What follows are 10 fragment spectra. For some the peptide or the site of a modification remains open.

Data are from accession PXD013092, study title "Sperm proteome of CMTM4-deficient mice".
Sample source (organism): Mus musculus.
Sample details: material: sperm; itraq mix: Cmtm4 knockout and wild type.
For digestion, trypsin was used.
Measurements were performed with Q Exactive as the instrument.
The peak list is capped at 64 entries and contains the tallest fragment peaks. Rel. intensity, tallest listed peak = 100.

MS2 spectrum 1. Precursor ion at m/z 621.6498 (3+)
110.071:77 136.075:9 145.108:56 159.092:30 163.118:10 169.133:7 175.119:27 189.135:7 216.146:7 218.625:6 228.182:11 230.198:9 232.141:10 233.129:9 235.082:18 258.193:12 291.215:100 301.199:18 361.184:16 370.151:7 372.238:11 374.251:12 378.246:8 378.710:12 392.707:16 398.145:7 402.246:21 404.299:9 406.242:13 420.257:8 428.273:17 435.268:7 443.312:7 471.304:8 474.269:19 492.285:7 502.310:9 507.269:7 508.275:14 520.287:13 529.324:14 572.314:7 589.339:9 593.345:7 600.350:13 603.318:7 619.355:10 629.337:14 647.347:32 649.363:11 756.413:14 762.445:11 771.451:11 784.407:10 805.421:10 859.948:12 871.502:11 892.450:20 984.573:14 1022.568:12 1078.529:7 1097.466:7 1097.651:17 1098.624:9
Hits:
#1 (+144.10)-SGLSTGHWSGEVNDK(+144.10) selected as M+1 [0.99]
Modifications: an iTRAQ 4-plex tag on the N-terminus and an iTRAQ 4-plex tag on K15
Peak identities: 291.215 y1, 406.242 y2, 520.287 y3, 619.355 y4, 805.421 y6, 892.450 y7, 1078.529 y8, 232.141 b1, 402.246 b3, 647.347 b6, 784.407 b7, 392.707 b7^2, 572.314 b5-H2O, 629.337 b6-H2O, 374.251 a3, 756.413 a7, 110.071 Imm-H, 159.092 Imm-W, 145.108 intact tag

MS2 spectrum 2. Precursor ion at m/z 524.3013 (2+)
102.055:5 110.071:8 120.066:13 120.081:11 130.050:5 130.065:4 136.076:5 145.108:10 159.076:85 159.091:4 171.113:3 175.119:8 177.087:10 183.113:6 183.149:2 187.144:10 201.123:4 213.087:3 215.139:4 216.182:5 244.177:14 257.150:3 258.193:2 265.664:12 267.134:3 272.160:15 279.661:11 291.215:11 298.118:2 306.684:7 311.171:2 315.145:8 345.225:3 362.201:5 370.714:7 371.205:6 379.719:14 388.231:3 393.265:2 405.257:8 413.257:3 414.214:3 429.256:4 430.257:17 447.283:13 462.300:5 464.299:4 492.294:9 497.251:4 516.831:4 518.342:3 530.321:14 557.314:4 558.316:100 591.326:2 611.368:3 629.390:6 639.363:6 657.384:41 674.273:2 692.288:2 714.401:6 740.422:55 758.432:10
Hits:
#1 (+144.10)-VWQVTIGT [0.99]
Modifications: an iTRAQ 4-plex tag on the N-terminus
Peak identities: 120.066 y1, 177.087 y2, 244.177 b1, 430.257 b2, 558.316 b3, 657.384 b4, 758.432 b5, 102.055 y1-H2O, 159.076 y2-H2O, 272.160 y3-H2O, 740.422 b5-H2O, 216.182 a1, 530.321 a3, 629.390 a4, 171.113 internal-IG, 183.113 internal-VT-H2O, 187.144 internal-TI-CO, 201.123 internal-VT, 215.139 internal-TI, 315.145 internal-WQ, 414.214 internal-WQV, 159.091 Imm-W, 145.108 intact tag

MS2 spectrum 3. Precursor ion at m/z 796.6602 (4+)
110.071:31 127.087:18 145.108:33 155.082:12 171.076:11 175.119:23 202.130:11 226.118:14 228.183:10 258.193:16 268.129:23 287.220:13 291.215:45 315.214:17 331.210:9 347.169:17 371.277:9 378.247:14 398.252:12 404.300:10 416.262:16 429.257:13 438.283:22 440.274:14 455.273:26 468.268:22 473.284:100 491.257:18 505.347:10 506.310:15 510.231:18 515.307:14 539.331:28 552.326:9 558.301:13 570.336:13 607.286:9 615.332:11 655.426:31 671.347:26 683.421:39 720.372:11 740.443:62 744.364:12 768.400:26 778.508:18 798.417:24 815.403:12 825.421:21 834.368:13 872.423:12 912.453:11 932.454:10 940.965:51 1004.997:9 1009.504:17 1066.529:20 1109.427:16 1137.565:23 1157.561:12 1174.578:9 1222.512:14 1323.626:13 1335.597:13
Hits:
#1 (+144.10)-GLTGPIGPP(+15.99)GPAGAP(+15.99)GDK(+144.10)GEAGPSGPP(+15.99)GPTGAR [0.60]
Peak identities: 175.119 y1, 558.301 y6, 671.347 y7, 768.400 y8, 825.421 y9, 912.453 y10, 1009.504 y11, 1066.529 y12, 1137.565 y13, 1323.626 y15, 798.417 y16^2, 940.965 y19^2, 1004.997 y21^2, 815.403 y26^3, 202.130 b1, 315.214 b2, 416.262 b3, 473.284 b4, 570.336 b5, 683.421 b6, 740.443 b7, 932.454 y19-NH3^2, 398.252 b3-H2O, 455.273 b4-H2O, 552.326 b5-H2O, 287.220 a2, 655.426 a6, 127.087 internal-GP-CO, 155.082 internal-GP, 171.076 internal-P(+15.99)G, 226.118 internal-GPA, 268.129 internal-GPP(+15.99), 744.364 internal-P(+15.99)GDK(+144.10)GE, 145.108 intact tag

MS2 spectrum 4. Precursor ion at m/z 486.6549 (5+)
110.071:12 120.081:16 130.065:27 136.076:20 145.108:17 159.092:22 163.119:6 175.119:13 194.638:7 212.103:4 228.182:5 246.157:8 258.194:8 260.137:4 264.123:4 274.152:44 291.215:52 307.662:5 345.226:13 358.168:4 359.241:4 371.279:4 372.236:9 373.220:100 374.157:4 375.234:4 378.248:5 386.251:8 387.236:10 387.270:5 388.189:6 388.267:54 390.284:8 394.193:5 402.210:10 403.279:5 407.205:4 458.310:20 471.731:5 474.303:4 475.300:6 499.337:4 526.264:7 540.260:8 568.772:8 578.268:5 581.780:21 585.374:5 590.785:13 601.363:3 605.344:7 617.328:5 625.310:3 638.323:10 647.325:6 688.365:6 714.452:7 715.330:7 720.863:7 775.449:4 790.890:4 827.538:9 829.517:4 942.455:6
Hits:
#1 (+144.10)-FN(+0.98)GGGHINHTIFWTNLSPK(+144.10) [0.95]
Modifications: an iTRAQ 4-plex tag on the N-terminus, deamidation on N2 and an iTRAQ 4-plex tag on K19
Peak identities: 291.215 y1, 388.267 y2, 194.638 y2^2, 475.300 y3, 407.205 b2, 578.268 b5, 715.330 b6, 358.168 b6^2, 942.455 b8, 471.731 b8^2, 540.260 b9^2, 590.785 b10^2, 394.193 b10^3, 647.325 b11^2, 720.863 b12^2, 581.780 b10-H2O^2, 638.323 b11-H2O^2, 110.071 Imm-H, 120.081 Imm-F, 159.092 Imm-W, 145.108 intact tag

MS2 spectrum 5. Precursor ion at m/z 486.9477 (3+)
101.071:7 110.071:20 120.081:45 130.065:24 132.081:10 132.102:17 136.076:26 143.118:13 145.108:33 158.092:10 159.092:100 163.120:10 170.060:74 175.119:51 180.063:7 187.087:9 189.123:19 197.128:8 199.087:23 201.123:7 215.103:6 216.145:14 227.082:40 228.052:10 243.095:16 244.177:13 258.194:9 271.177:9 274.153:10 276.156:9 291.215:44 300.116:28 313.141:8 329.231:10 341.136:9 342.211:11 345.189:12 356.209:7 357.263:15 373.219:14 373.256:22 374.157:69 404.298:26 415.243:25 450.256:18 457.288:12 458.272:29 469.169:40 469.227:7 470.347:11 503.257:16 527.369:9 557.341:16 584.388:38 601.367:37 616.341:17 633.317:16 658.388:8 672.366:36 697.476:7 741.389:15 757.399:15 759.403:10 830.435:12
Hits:
#1 (+144.10)-AELVDSVLDVVR [0.99]
Modifications: an iTRAQ 4-plex tag on the N-terminus
Peak identities: 175.119 y1, 373.256 y3, 601.367 y5, 216.145 b1, 345.189 b2, 458.272 b3, 557.341 b4, 672.366 b5, 759.403 b6, 158.092 y1-NH3, 342.211 y6-NH3^2, 741.389 b6-H2O, 145.108 intact tag

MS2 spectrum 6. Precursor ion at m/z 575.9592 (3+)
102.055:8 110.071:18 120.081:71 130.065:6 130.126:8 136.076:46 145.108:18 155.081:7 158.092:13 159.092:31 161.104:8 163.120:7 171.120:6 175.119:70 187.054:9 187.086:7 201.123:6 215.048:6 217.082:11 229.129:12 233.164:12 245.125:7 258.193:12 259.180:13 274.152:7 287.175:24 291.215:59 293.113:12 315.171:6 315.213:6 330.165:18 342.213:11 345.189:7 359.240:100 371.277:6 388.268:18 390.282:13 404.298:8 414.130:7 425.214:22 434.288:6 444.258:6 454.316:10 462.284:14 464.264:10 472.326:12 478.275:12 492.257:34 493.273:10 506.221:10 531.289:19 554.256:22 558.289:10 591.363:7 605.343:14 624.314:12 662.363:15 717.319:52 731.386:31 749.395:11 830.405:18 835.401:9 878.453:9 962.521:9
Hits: not identified

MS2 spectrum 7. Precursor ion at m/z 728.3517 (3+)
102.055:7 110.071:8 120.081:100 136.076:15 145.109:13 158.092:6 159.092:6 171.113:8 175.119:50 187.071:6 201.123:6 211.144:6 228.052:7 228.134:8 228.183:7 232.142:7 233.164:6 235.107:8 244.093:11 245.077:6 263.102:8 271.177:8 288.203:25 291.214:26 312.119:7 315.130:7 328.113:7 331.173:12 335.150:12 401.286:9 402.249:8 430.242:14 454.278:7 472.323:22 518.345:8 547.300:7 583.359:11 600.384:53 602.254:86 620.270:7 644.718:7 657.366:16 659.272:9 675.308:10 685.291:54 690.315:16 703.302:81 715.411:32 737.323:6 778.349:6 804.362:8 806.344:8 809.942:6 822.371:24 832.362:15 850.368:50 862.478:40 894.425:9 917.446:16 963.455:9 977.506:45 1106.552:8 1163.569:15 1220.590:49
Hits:
#1 (+144.10)-STN(-17.03)GDTFLGGEDFDQALLR [0.70]
Peak identities: 175.119 y1, 288.203 y2, 401.286 y3, 472.323 y4, 600.384 y5, 715.411 y6, 862.478 y7, 977.506 y8, 1106.552 y9, 1163.569 y10, 1220.590 y11, 232.142 b1, 602.254 b5, 703.302 b6, 850.368 b7, 963.455 b8, 158.092 y1-NH3, 271.177 y2-NH3, 583.359 y5-NH3, 685.291 b6-H2O, 832.362 b7-H2O, 675.308 a6, 822.371 a7, 171.113 internal-LG, 187.071 internal-GE, 228.134 internal-LGG, 235.107 internal-DF-CO, 244.093 internal-DQ, 245.077 internal-ED, 263.102 internal-DF, 315.130 internal-DQA, 102.055 Imm-E, 120.081 Imm-F, 145.109 intact tag

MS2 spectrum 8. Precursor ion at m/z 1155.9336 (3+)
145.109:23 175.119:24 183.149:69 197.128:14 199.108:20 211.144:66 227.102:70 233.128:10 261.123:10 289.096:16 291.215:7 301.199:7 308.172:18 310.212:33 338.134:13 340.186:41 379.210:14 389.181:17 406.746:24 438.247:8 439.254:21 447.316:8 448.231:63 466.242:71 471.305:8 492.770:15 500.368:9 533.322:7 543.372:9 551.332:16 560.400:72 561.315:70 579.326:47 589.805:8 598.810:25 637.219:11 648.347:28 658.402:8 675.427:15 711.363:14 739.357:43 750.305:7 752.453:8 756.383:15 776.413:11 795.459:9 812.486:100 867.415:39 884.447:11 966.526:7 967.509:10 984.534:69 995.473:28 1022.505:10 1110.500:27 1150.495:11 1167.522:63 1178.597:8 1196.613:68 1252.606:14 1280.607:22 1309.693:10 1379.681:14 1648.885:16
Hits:
#1 (+144.10)-YASIC(+57.02)QQN(+0.98)GIVPIVEPEILPDGDHDLK(+144.10)R [0.99]
Modifications: an iTRAQ 4-plex tag on the N-terminus, carbamidomethylation on C5, deamidation on N8 and an iTRAQ 4-plex tag on K27
Peak identities: 175.119 y1, 447.316 y2, 560.400 y3, 675.427 y4, 812.486 y5, 406.746 y5^2, 984.534 y7, 492.770 y7^2, 1196.613 y9, 598.810 y9^2, 1309.693 y10, 776.413 y12^2, 1648.885 y13, 308.172 b1, 379.210 b2, 466.242 b3, 579.326 b4, 739.357 b5, 867.415 b6, 995.473 b7, 1110.500 b8, 1167.522 b9, 1280.607 b10, 1379.681 b11, 543.372 y3-NH3, 658.402 y4-NH3, 795.459 y5-NH3, 966.526 y7-H2O, 967.509 y7-NH3, 1178.597 y9-H2O, 589.805 y9-H2O^2, 448.231 b3-H2O, 561.315 b4-H2O, 1150.495 b9-NH3, 438.247 a3, 551.332 a4, 711.363 a5, 1252.606 a10, 183.149 internal-PI-CO, 197.128 internal-VP, 199.108 internal-EP-CO, 211.144 internal-PI, 227.102 internal-EP, 289.096 internal-C(+57.02)Q, 310.212 internal-IVP, 340.186 internal-PEI, 439.254 internal-PIVE, 637.219 internal-PDGDHD, 145.109 intact tag

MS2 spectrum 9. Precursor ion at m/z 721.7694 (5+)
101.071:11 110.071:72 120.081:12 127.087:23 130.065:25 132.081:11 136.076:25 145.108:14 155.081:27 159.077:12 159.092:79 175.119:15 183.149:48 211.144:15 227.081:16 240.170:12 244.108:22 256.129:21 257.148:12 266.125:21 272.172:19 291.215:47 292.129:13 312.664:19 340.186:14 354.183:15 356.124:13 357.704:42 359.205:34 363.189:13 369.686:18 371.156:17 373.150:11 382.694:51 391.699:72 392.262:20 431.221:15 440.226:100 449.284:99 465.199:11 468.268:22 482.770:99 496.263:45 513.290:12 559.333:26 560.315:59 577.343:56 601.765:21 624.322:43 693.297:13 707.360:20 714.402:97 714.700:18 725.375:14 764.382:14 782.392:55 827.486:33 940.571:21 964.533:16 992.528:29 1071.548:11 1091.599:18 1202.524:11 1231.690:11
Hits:
#1 (+144.10)-VDHQTGPIVWGEPGTN(+0.98)GQHAFYQLIHQGTK(+144.10) [0.85]
Modifications: an iTRAQ 4-plex tag on the N-terminus, deamidation on N16 and an iTRAQ 4-plex tag on K30
Peak identities: 291.215 y1, 392.262 y2, 449.284 y3, 577.343 y4, 714.402 y5, 357.704 y5^2, 827.486 y6, 940.571 y7, 1231.690 y9, 1071.548 y18^2, 714.700 y18^3, 359.205 b2, 496.263 b3, 624.322 b4, 312.664 b4^2, 725.375 b5, 363.189 b5^2, 782.392 b6, 391.699 b6^2, 440.226 b7^2, 992.528 b8, 1091.599 b9, 559.333 y4-H2O, 560.315 y4-NH3, 707.360 b5-H2O, 354.183 b5-H2O^2, 764.382 b6-H2O, 382.694 b6-H2O^2, 431.221 b7-H2O^2, 468.268 a3, 964.533 a8, 127.087 internal-GP-CO, 155.081 internal-GP, 159.077 internal-TG, 183.149 internal-PI-CO, 211.144 internal-PI, 244.108 internal-WG, 256.129 internal-TGP, 266.125 internal-HQ, 292.129 internal-YQ, 371.156 internal-PGTN(+0.98), 373.150 internal-WGE, 101.071 Imm-Q, 110.071 Imm-H, 120.081 Imm-F, 136.076 Imm-Y, 159.092 Imm-W, 145.108 intact tag

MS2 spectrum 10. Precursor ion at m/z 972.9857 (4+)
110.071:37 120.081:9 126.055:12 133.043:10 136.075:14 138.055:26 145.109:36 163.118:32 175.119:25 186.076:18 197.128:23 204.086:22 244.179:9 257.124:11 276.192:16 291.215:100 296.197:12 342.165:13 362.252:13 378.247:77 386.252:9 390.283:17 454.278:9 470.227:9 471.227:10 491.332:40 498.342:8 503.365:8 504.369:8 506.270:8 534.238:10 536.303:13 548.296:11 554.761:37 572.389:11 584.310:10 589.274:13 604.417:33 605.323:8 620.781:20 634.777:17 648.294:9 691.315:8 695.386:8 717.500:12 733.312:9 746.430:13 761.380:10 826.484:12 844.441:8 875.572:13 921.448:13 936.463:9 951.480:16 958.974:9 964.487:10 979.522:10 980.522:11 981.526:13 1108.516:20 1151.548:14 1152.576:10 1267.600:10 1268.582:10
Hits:
#1 (+144.10)-K(+144.10)EAESC(+57.02)DC(+57.02)LQGFQLTHSLGGGTGSGM(+15.99)GTLLISK(+144.10) selected as M+1 [0.70]
#2 (+144.10)-K(+144.10)EAESC(+57.02)DC(+57.02)LQGFQ(+0.98)LTHSLGGGTGSGM(+15.99)GTLLISK(+144.10) [0.05]
#3 (+144.10)-K(+144.10)EAESC(+57.02)DC(+57.02)LQ(+0.98)GFQLTHSLGGGTGSGM(+15.99)GTLLISK(+144.10) [0.05]
The extra dalton could be deamidation or an isotope peak.
Peak identities for the first candidate: 291.215 y1, 378.247 y2, 491.332 y3, 604.417 y4, 717.500 y5, 875.572 y7, 746.430 b4, 1108.516 b7, 554.761 b7^2, 634.777 b8^2, 691.315 b9^2, 110.071 Imm-H, 120.081 Imm-F, 133.043 Imm-C(cam), 145.109 intact tag